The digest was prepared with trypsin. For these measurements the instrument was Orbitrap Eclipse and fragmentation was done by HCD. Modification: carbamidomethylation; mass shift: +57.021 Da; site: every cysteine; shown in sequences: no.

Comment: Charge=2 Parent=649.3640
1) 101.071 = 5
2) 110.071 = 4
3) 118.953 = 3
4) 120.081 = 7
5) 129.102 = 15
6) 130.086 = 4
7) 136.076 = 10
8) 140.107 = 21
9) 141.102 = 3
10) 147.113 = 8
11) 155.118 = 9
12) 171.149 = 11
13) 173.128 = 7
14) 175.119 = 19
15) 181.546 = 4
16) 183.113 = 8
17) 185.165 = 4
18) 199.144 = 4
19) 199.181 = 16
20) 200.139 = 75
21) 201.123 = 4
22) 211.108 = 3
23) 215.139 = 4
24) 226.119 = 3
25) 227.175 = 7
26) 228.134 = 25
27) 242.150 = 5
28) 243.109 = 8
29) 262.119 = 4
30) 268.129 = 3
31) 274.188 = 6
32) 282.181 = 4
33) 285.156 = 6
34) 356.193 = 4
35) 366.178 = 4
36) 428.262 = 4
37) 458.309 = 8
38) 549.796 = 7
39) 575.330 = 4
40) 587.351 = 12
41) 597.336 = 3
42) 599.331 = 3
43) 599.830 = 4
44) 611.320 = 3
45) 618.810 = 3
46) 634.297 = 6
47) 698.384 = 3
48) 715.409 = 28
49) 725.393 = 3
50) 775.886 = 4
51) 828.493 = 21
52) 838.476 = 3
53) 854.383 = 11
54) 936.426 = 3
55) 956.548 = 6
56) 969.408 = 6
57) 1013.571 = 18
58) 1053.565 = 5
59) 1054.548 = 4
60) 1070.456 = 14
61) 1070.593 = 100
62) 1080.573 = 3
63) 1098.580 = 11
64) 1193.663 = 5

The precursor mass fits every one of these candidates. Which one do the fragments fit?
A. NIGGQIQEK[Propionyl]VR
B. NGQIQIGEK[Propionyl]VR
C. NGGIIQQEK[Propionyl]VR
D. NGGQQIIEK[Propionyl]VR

A = NIGGQIQEK[Propionyl]VR. Matched b and y fragment ions: 11 for A, 4 for B, 6 for C and 4 for D.

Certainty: 90%
Explained peaks: 101.071 -> imm(Q), 175.119 -> y1, 200.139 -> a2, 211.108 -> b2-NH3, 228.134 -> b2, 242.150 -> int(QI), 243.109 -> int(GGQ), 268.129 -> b3-NH3, 274.188 -> y2, 285.156 -> b3, 356.193 -> int(IGGQ), 458.309 -> y3, 587.351 -> y4, 698.384 -> y5-NH3, 715.409 -> y5, 828.493 -> y6, 956.548 -> y7, 1013.571 -> y8, 1053.565 -> y9-NH3, 1070.593 -> y9